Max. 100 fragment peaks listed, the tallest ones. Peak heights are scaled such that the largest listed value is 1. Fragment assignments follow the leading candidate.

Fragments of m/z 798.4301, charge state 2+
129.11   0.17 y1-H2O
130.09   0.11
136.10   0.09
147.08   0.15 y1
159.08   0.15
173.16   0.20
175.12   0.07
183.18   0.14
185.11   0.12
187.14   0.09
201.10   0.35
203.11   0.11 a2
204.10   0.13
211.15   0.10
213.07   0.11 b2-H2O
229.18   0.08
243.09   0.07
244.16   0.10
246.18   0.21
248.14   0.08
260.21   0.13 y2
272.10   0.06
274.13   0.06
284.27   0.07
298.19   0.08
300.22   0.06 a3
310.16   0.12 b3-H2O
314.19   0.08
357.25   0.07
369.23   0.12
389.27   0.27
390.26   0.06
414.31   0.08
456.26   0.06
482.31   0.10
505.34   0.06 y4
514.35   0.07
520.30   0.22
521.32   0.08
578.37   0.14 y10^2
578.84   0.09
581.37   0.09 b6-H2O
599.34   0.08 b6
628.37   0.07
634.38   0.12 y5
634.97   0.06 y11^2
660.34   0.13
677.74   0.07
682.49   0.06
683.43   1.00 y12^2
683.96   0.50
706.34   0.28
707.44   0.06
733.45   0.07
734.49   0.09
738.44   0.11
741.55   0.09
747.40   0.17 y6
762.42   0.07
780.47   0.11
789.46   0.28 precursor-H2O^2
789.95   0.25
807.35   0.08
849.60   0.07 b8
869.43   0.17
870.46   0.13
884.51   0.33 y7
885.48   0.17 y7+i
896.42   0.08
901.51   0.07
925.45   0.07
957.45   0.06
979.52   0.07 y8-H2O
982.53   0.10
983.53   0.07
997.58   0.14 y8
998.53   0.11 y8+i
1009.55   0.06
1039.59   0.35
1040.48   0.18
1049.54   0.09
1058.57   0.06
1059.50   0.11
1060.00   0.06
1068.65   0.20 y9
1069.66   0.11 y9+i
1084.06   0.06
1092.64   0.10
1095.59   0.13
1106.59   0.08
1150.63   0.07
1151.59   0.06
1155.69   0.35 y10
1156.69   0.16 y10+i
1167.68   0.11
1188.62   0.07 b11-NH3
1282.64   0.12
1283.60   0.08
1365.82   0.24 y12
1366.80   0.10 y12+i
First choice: ETPLSAIHLENMLK
Confidence: very high
Formula: C70H118N18O22S
Error: +4.2 ppm
Intensity explained: 38%
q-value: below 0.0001
Organism: Nitrosopumilus maritimus
Measured neutral mass: 1594.846 Da
Order not fixed by the main ion series: E1-T2, N11-M12

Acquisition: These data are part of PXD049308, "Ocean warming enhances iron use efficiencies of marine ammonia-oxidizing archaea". Organism: Nitrosopumilus maritimus SCM1. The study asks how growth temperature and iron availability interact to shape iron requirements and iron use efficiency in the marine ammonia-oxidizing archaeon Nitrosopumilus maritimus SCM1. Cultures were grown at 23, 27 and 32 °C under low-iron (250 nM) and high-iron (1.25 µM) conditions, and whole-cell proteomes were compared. Recorded for this sample: strain: SCM1; material: whole cells; medium: trace metal clean medium with 1 mM ammonia. Proteins were digested with trypsin. Mass spectrometer: Orbitrap Fusion. Fragment masses are of low resolution, good to about 0.5 m/z.